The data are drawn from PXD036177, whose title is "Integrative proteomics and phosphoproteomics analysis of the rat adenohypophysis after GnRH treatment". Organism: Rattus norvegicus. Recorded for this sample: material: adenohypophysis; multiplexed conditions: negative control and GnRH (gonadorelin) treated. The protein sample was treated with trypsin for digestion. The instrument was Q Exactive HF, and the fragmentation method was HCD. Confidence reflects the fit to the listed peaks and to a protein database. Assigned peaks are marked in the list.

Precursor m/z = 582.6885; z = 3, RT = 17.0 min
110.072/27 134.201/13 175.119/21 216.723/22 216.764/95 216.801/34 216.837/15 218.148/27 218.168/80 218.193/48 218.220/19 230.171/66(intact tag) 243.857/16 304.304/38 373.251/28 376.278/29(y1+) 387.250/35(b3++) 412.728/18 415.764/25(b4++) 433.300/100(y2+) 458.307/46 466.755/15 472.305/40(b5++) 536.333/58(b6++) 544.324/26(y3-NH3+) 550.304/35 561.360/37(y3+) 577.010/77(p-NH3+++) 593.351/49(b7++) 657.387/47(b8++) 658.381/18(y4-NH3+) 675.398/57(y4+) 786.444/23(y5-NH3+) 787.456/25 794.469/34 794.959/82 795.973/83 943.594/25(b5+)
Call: [+229.1629]-K[+229.1629]GEGLQNQGK[+229.1629] (99%)
Modified residues: a TMT 6/10/11-plex tag on the N-terminus, a TMT 6/10/11-plex tag on K1 and a TMT 6/10/11-plex tag on K10
Elemental formula: C67[13C]12H135N18[15N]3O22
Error: +1.9 ppm
Cleavages seen: 7 of 9
Protein match: Ribosome-binding protein 1 (Rrbp1, F1M853)
Protein's organism: Rattus norvegicus
Observed mass: 1745.044 Da